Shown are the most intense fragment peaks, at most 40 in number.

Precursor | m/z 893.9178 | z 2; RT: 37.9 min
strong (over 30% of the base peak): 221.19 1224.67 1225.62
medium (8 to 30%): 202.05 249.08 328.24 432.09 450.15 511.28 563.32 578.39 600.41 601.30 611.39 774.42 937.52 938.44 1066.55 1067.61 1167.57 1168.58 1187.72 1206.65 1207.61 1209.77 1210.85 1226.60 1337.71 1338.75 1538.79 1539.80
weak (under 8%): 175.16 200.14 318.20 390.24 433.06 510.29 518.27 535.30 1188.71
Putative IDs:
1. TFSNIGTEYYTYTAR - very high
Modifications: none
Calculated mass: 1785.8210 Da
Error: +0.0 ppm
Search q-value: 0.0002
Protein: Fibronectin, type III (Ccel_0276, B8I583)
What each peak is: y10 (1224.67); y10 M+1 (1225.62); a2 (221.19); b2 (249.08); y8 (1066.55); y7 (937.52); y9 (1167.57); y13 (1538.79); b4-H2O (432.09); y6 (774.42); b4 (450.15); y13 M+1 (1539.80); y11 M+1 (1338.75); y11 (1337.71); y10-H2O (1206.65); b5 (563.32); y9 M+1 (1168.58); y5 (611.39); y7 M+1 (938.44); y8 M+1 (1067.61); y4 (510.29); y1 (175.16); b3-H2O (318.20); a5 (535.30)

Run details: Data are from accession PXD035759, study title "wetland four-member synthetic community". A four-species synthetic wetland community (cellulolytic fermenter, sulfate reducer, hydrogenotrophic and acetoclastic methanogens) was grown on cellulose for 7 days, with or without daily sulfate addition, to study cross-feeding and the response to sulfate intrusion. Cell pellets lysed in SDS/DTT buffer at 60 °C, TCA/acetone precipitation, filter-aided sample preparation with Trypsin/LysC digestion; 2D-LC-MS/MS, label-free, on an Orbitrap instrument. Proteolytic enzyme: trypsin. Instrument: LTQ Orbitrap Elite; fragmentation: HCD. Low-resolution MS/MS; allow 0.5 m/z on fragment masses.